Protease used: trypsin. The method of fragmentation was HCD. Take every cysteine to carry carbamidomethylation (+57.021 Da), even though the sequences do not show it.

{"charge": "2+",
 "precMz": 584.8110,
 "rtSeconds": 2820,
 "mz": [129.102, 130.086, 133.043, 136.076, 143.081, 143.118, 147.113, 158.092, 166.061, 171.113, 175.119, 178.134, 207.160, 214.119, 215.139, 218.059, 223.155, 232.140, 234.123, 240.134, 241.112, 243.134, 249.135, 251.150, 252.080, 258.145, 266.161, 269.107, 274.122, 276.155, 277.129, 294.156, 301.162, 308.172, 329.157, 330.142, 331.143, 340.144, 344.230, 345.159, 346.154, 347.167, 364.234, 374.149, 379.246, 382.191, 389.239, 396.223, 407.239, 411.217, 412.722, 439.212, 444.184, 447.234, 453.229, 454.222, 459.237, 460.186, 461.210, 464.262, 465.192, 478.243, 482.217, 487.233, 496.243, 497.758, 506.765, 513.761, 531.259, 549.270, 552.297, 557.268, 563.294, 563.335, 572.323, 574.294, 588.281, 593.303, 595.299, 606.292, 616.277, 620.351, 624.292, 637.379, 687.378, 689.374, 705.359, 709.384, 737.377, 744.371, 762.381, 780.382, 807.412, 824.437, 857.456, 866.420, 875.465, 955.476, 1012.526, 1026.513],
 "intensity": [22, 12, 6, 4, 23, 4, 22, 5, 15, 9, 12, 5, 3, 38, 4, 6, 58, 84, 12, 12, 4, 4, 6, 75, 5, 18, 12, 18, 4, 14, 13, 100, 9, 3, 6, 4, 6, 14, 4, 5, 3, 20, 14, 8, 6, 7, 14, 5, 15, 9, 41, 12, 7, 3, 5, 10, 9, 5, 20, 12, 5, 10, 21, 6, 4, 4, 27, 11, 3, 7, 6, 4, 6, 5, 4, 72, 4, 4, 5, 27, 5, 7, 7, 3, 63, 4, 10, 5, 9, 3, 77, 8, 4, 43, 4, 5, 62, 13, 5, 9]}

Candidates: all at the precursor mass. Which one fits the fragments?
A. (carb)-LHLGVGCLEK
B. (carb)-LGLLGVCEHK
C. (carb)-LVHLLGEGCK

Best fit: A

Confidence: very high, 99%
Ions assigned:
- 129.102: a1
- 130.086: y1-NH3
- 133.043: imm C(cam)
- 147.113: y1
- 214.119: GVG internal
- 258.145: y2-H2O
- 266.161: a2
- 276.155: y2
- 294.156: b2
- 308.172: HLG internal
- 331.143: GCL internal
- 374.149: GVGC internal
- 379.246: a3
- 389.239: y3
- 407.239: b3
- 447.234: b8(2+)
- 460.186: GCLE internal
- 464.262: b4
- 497.758: y9-H2O(2+)
- 506.765: y9(2+)
- 531.259: y4-H2O
- 549.270: y4
- 563.335: b5
- 588.281: y5-H2O
- 606.292: y5
- 620.351: b6
- 705.359: y6
- 744.371: y7-H2O
- 762.381: y7
- 780.382: b7
- 857.456: y8-H2O
- 875.465: y8
- 1012.526: y9